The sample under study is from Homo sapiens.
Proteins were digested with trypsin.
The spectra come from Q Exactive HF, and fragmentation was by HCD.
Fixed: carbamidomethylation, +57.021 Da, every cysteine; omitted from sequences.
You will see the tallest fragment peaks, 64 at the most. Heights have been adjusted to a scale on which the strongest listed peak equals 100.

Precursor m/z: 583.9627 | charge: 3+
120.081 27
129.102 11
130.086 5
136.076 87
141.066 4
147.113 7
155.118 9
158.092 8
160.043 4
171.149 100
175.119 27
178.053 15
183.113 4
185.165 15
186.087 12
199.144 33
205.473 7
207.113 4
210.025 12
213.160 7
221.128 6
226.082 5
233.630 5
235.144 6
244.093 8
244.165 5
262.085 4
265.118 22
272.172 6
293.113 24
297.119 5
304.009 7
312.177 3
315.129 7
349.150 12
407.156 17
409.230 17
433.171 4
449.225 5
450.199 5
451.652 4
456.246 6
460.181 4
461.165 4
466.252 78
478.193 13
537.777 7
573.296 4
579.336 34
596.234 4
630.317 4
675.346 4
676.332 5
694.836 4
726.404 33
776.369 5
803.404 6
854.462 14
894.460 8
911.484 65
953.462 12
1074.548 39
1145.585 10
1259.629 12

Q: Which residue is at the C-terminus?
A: Arginine (R).

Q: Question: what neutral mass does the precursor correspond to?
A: Using (m/z − 1.00728) × 3, the mass is 1748.866 Da.

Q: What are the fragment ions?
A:
ion	m/z
y1 +R	175.12
y2 +H	312.18
y3 +P	409.23
y4 +G	466.25
y4(2+)	233.63
y5 +I	579.34
y6 +F	726.40
y7 +Q	854.46
y8 +G	911.48
y8(2+)	456.25
y9 +Y	1074.55
y9(2+)	537.78
y10 +A	1145.59
y10(2+)	573.30
y11 +N	1259.63
y11(2+)	630.32
y12(2+) +E	694.84
y13(2+) +Y	776.37
b2 +VV	199.14
b6	676.33
y1-NH3	158.09
y4-NH3	449.23
y8-NH3	894.46
a2	171.15
int(NA)	186.09
int(EN-H2O)	226.08
int(EN)	244.09
int(YE-CO)	265.12
int(YE)	293.11
int(ENA-H2O)	297.12
int(ENA)	315.13
int(NAY)	349.15
int(YEN)	407.16
int(YENA)	478.19
imm F	120.08
imm Y	136.08

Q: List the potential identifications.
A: VVYENAYGQFIGPHR
Estimated probability: 0.99

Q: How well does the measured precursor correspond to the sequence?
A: m/z calculated: 583.9618. Resulting error: +1.6 ppm.

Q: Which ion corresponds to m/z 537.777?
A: That's y9(2+) at m/z 537.777, in other words the last 9 residues (YGQFIGPHR), charge 2+.

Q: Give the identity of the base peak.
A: The peak at m/z 171.149 belongs to a2, i.e. the first 2 residues (VV), charge 1+, minus CO.